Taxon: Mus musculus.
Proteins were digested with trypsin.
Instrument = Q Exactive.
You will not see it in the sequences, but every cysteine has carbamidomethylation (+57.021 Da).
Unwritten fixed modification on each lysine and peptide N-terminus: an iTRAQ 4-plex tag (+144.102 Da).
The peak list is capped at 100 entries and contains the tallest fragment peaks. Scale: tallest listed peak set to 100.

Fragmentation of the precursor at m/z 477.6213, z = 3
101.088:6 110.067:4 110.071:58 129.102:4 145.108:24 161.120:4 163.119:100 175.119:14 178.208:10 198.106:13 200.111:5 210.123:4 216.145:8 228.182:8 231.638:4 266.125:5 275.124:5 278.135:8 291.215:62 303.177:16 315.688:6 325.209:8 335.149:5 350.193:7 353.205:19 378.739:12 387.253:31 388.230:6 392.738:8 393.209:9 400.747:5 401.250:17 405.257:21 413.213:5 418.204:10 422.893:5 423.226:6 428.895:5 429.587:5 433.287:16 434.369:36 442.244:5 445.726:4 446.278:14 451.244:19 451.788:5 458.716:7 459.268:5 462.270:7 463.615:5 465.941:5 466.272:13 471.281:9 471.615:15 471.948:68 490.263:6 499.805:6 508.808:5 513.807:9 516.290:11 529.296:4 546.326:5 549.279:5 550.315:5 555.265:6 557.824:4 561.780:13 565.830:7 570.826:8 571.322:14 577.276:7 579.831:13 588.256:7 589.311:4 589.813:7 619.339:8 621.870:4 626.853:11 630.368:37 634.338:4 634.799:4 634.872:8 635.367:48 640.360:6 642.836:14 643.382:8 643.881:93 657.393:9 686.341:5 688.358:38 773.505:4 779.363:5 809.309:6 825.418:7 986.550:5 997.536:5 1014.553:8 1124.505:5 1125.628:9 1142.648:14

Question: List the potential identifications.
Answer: RNNKPQNK (99%)

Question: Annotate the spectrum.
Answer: 291.215 [y1], 405.257 [y2], 630.368 [y4], 315.688 [y4++], 451.788 [y5++], 508.808 [y6++], 565.830 [y7++], 529.296 [b3], 401.250 [b4++], 513.807 [b6++], 570.826 [b7++], 388.230 [y2-NH3], 516.290 [y3-NH3], 392.738 [b4-NH3++], 471.615 [parent-H2O+++], 471.948 [parent-NH3+++], 145.108 [whole tag]